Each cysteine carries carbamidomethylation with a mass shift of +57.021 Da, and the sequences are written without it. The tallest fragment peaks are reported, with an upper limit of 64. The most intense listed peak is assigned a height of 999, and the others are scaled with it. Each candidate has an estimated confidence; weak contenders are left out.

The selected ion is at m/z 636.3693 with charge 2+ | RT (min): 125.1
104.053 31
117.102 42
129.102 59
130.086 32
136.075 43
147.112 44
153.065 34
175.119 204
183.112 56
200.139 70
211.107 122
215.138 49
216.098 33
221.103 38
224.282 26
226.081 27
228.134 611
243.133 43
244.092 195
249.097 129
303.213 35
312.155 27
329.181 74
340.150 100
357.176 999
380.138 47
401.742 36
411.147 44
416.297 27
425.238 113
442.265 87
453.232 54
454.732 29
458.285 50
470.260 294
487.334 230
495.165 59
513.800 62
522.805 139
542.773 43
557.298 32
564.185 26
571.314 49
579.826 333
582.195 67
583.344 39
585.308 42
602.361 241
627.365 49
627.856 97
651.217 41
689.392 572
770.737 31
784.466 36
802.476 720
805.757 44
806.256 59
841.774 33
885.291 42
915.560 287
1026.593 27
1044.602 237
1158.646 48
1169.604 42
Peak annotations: 175.119 = y1, 200.139 = a2, 211.107 = b2-NH3, 215.138 = int EI-CO, 216.098 = int NE-CO, 226.081 = int NE-H2O, 228.134 = b2, 243.133 = int EI, 244.092 = int NE, 303.213 = y2, 329.181 = a3, 340.150 = b3-NH3, 357.176 = b3, 401.742 = y7²⁺, 416.297 = y3, 442.265 = a4, 453.232 = b4-NH3, 458.285 = y8²⁺, 470.260 = b4, 487.334 = y4, 513.800 = y9-H2O²⁺, 522.805 = y9²⁺, 571.314 = y10-NH3²⁺, 579.826 = y10²⁺, 583.344 = b5, 602.361 = y5, 627.365 = p-H2O²⁺, 627.856 = p-NH3²⁺, 689.392 = y6, 784.466 = y7-H2O, 802.476 = y7, 915.560 = y8, 1026.593 = y9-H2O, 1044.602 = y9, 1158.646 = y10
Sequence: INEILSN(+0.98)ALKR, 99%
Theoretical neutral mass: 1270.7245 Da | Mass error: -0.4 ppm | Explained intensity: 82% | Backbone bonds with an ion: 10 of 10 | Protein match: Heterogeneous nuclear ribonucleoprotein M (HNRNPM, P52272) | Species: Homo sapiens | Neutral mass: 1270.724 Da | Order not fixed by the main ion series: none

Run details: The sample under study is from Homo sapiens. Experimental condition: strain: K562; material: nuclei; treatment: UV crosslinking; dose: 0.4 J/cm2 UVC; extract: serial poly(A) RNA interactome capture; method: nanoLC-MS/MS Q Exactive Plus, data-dependent; fraction: strong anion exchange pH 11. Digested with trypsin. The experiment used HCD for fragmentation.